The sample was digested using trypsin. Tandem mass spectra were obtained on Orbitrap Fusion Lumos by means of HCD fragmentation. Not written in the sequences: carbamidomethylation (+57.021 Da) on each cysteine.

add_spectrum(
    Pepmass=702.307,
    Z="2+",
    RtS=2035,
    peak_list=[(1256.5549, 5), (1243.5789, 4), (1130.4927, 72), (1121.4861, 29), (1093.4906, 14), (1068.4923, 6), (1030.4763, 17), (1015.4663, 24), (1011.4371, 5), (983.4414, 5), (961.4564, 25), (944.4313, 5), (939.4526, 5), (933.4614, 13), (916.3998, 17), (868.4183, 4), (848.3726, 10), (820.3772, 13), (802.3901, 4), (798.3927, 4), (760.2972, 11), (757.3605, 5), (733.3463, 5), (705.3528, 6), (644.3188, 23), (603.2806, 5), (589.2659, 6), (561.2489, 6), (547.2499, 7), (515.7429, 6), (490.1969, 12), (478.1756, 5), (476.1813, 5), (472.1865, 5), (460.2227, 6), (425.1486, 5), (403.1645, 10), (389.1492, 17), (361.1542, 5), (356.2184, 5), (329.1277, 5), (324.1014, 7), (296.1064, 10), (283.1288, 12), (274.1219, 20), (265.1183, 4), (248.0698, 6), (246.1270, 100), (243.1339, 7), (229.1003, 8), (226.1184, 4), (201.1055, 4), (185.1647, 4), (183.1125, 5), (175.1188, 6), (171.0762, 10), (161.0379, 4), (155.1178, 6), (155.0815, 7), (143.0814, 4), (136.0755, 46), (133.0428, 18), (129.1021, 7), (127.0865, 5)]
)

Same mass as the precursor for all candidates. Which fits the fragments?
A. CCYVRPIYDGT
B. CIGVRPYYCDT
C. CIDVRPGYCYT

C = CIDVRPGYCYT. Matched b and y ions per candidate: 1 for A, 3 for B and 13 for C.

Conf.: very strong
Labelled peaks: 127.0865 is int(PG-CO) | 133.0428 is a1 | 136.0755 is immonium Y | 155.0815 is int(PG) | 246.1270 is a2 | 265.1183 is y2-H2O | 274.1219 is b2 | 283.1288 is y2 | 296.1064 is int(YC-CO) | 324.1014 is int(YC) | 361.1542 is a3 | 389.1492 is b3 | 425.1486 is y3-H2O | 478.1756 is int(PGYC) | 561.2489 is b9++ | 644.3188 is b5 | 760.2972 is y6 | 798.3927 is b7 | 916.3998 is y7 | 933.4614 is a8 | 944.4313 is b8-NH3 | 961.4564 is b8 | 1015.4663 is y8 | 1093.4906 is a9 | 1121.4861 is b9 | 1130.4927 is y9 | 1243.5789 is y10